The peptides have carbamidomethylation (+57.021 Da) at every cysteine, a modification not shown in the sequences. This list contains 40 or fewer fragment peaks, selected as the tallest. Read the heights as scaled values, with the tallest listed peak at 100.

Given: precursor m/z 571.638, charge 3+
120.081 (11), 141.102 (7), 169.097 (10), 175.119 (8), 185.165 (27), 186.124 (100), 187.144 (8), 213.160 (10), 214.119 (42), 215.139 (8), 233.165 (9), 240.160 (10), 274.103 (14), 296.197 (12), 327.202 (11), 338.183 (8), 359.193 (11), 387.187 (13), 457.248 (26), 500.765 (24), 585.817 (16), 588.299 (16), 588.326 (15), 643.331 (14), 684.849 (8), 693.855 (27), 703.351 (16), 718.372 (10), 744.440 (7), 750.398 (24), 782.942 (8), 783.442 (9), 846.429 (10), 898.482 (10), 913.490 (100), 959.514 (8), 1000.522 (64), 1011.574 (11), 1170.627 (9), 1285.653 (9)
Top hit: NVITDGLSPIDHIYR (99%)
Modifications: none; Cleavages seen: 10 of 14; Protein: Ubiquitin carboxyl-terminal hydrolase 11 (UBP11, P36026); Protein positions: 439-453; Neutral mass: 1711.892 Da; Residues whose order the peaks leave open: N1-V2, G6-L7, P9-I10, H12-I13
Annotated peaks:
175.12  y1
338.18  y2
588.33  y4
703.35  y5
913.49  y7
457.25  y7^2
1000.52  y8
500.77  y8^2
1170.63  y10
585.82  y10^2
1285.65  y11
643.33  y11^2
693.86  y12^2
750.40  y13^2
214.12  b2
327.20  b3
684.85  y12-18^2
186.12  a2
185.17  int VI-28
187.14  int IT-28
213.16  int VI
215.14  int IT
274.10  int TDG
387.19  int ITDG

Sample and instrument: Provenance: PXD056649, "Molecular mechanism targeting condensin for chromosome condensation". The specimen is from Saccharomyces cerevisiae. Sample details: material: recombinant full-length Sgo1 with condensin holo-complex; treatment: BS3 crosslinking; extract: gel band, GluC then trypsin digest. Digestion enzyme: trypsin. MS instrument: Orbitrap Fusion Lumos.